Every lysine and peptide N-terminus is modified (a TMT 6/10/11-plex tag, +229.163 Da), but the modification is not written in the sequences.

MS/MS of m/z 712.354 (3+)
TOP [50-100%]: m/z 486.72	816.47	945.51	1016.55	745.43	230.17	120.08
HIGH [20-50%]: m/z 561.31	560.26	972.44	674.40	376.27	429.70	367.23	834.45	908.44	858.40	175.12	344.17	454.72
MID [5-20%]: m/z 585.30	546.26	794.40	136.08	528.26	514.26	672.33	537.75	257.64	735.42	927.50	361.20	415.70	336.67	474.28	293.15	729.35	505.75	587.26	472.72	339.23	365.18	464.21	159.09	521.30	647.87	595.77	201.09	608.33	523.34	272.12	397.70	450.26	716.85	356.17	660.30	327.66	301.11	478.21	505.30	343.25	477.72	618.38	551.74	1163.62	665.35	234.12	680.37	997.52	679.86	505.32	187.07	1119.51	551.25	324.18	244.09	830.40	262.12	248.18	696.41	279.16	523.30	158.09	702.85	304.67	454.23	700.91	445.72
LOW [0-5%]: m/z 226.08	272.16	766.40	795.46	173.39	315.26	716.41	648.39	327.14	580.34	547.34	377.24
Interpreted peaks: 486.72 b7++; 816.47 y7+; 945.51 y8+; 1016.55 y9+; 745.43 y6+; 230.17 whole tag; 120.08 immonium F; 561.31 y4+; 560.26 b8++; 972.44 b7+; 674.40 y5+; 429.70 b6++; 367.23 b1+; 908.44 b7-CH4SO+; 858.40 b6+; 175.12 y1+; 344.17 y2-NH3+; 585.30 b3+; 794.40 b6-CH4SO+; 514.26 b2+; 672.33 b4+; 257.64 b2++; 927.50 y8-H2O+; 361.20 y2+; 336.67 b4++; 474.28 y3+; 293.15 b3++; 729.35 b5+; 587.26 b9-NH3++; 339.23 a1+; 365.18 b5++; 159.09 immonium W; 521.30 b3-CH4SO+; 595.77 b9++; 201.09 int AE; 608.33 b4-CH4SO+; 272.12 int AEA; 450.26 b2-CH4SO+; 356.17 b5-H2O++; 660.30 b10++; 327.66 b4-H2O++; 301.11 int GEN; 478.21 b7-NH3++; 477.72 b7-H2O++; 551.74 b8-NH3++; 1163.62 y10+; 665.35 b5-CH4SO+; 234.12 int NF-CO; 187.07 int GE; 1119.51 b8+; 551.25 b8-H2O++; 244.09 int EN; 830.40 a6+; 262.12 int NF; 158.09 y1-NH3+; 226.08 int EN-H2O; 272.16 int ALS
Leading candidate: HM(ox)ASGENFAEAALSLWR
P(correct): 99%
Runners-up: none found
Modifications: oxidation on M2
Elemental formula: C91[13C]4H144N25[15N]O28S
Share of listed intensity explained: 75%
Neutral mass: 2134.040 Da

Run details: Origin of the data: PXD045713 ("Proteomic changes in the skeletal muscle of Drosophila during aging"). The biological source of the sample is Drosophila melanogaster. Sample conditions: run type: fraction series; strain: w1118; material: thorax (skeletal muscle), male; mixed conditions: age 1 week and 8 weeks; fraction: 4. Proteins were cut into peptides with trypsin. Measured on Orbitrap Fusion (HCD).